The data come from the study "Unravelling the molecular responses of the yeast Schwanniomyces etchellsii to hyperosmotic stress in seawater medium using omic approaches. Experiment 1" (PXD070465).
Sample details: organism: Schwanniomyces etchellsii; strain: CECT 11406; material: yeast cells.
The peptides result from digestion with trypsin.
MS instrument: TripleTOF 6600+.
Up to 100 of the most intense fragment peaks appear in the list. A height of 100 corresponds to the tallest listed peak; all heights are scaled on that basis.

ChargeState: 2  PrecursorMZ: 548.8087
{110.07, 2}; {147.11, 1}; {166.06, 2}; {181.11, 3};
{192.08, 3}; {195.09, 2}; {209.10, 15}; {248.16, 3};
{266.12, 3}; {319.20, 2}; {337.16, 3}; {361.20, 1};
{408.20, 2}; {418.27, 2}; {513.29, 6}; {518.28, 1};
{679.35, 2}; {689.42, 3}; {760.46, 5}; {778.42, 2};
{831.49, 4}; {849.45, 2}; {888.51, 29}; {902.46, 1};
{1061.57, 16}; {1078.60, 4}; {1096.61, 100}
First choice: AHGAAGTIVATK
Probability correct: 99%
Mods: none; Molecular formula: C47H81N15O15; Monoisotopic mass: 1095.6037 Da; Precursor mass error: -0.7 ppm; Intensity explained: 85%; Backbone bonds with an ion: 8 of 11; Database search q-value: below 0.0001; Order not shown by the fragments: G6-I8, T11-K12
Annotated peaks:
248.16: y2
319.20: y3
418.27: y4
689.42: y7
760.46: y8
831.49: y9
888.51: y10
513.29: y11++
209.10: b2
266.12: b3
337.16: b4
408.20: b5
679.35: b8
778.42: b9
849.45: b10
181.11: a2
1096.61: p
110.07: imm(H)